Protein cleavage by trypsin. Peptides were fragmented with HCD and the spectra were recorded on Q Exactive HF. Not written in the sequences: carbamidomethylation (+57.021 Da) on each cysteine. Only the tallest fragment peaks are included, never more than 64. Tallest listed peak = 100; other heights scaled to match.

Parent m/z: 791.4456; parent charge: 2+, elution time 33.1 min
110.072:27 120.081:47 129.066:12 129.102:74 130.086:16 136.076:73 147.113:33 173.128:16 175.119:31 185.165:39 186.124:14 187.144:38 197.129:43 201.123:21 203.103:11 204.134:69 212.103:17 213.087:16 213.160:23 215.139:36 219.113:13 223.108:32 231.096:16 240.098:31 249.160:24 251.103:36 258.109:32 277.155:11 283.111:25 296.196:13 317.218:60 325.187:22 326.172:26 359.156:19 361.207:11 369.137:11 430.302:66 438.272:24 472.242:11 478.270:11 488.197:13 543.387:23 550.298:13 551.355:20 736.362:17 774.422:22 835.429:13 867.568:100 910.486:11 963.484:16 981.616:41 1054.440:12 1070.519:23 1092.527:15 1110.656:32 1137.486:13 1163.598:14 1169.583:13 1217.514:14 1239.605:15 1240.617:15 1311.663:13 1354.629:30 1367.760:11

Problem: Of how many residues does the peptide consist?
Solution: 14 residues in total.

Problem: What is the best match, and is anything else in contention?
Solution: ITEQENPNLIILGK
Match probability: 0.99

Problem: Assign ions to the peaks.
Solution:
867.57 → y8
129.10 → y1-H2O
204.13 → y2
430.30 → y4
317.22 → y3
197.13 → b2-H2O
981.62 → y9
187.14 → a2
215.14 → b2
147.11 → y1
1110.66 → y10
326.17 → b3-H2O
438.27 → internal PNLI
543.39 → y5
325.19 → internal PNL
551.36 → internal PNLII
359.16 → internal TEQ
130.09 → y1-NH3
186.12 → y2-H2O
488.20 → internal TEQE
1367.76 → y12
472.24 → b4
Likely interfering peptide: TKDFEQVADFIDR, 2+, precursor 792.39. Ions: y1 175.12, y4 550.30, y6 736.36, y7 835.43, y8 963.48, y9 1092.53, y10 1239.61, y11 1354.63